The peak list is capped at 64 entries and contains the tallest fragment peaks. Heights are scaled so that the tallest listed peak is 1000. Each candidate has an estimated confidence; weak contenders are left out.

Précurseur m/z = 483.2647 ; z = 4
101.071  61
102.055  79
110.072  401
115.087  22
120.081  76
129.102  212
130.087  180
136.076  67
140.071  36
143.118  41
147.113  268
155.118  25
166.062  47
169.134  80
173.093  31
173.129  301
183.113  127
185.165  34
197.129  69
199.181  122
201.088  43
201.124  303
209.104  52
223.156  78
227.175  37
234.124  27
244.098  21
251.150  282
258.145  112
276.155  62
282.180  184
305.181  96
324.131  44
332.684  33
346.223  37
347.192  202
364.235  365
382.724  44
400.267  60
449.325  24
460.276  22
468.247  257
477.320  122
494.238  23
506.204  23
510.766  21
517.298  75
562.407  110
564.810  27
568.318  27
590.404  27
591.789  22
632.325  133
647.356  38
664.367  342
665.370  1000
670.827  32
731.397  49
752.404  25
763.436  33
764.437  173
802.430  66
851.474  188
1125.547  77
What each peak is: 101.071 is imm Q; 102.055 is imm E; 110.072 is imm H; 129.102 is y1-H2O; 130.087 is y1-NH3; 147.113 is y1; 199.181 is a2; 227.175 is b2; 258.145 is y2-H2O; 276.155 is y2; 324.131 is internal GEH; 346.223 is b3-H2O; 347.192 is y3; 364.235 is b3; 449.325 is a4; 460.276 is y4; 477.320 is b4; 517.298 is y5; 562.407 is a5; 564.810 is b10²⁺; 590.404 is b5; 632.325 is y6; 670.827 is y13²⁺; 731.397 is y7; 802.430 is y8; 1125.547 is y11
Peptide call: ILHLLSQGEHAVN(deam)GIAEK (prob. 99%)
Chemical formula: C85H140N24O27
Mass error: -1.2 ppm
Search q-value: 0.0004
Protein match: HTH-type transcriptional repressor CzrA (czrA, O31844)
Residues: 37-54
Species: Bacillus subtilis
Order taken from the database: S6-Q7, G8-H10

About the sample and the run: This sample is of Bacillus subtilis subsp. subtilis str. 168 origin. Experimental condition: strain: 168. Protein digestion was performed with trypsin. Measurements were performed with Q Exactive as the instrument.